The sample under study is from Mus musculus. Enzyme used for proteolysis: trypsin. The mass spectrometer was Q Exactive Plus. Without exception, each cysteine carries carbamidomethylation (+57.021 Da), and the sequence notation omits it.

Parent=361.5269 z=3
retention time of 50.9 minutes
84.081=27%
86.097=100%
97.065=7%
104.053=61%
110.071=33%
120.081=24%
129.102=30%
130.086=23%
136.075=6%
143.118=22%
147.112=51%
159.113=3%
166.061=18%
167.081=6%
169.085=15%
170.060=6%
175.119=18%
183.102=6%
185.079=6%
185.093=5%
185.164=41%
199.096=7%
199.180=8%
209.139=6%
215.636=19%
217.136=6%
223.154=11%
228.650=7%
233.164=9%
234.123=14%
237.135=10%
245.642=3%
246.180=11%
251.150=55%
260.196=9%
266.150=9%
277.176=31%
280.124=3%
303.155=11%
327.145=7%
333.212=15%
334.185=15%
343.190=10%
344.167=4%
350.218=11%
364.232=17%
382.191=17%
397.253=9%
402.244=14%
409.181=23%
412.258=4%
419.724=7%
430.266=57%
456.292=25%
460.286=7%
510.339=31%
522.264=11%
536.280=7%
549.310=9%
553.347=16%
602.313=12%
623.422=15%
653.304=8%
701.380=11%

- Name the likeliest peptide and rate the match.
  * MLHVGDPSVK (prob. 99%)

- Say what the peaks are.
  147.112: y1+
246.180: y2+
333.212: y3+
430.266: y4+
215.636: y4++
602.313: y6+
701.380: y7+
419.724: y8++
382.191: b3+
653.304: b6+
129.102: y1-H2O+
130.086: y1-NH3+
412.258: y4-H2O+
217.136: a2+
350.218: LHV internal
409.181: HVGD internal
84.081: imm(K-NH3)
86.097: imm(L/I)
104.053: imm(M)
110.071: imm(H)

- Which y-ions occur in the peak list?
  y1, y2, y3, y4, y6, y7 and y8.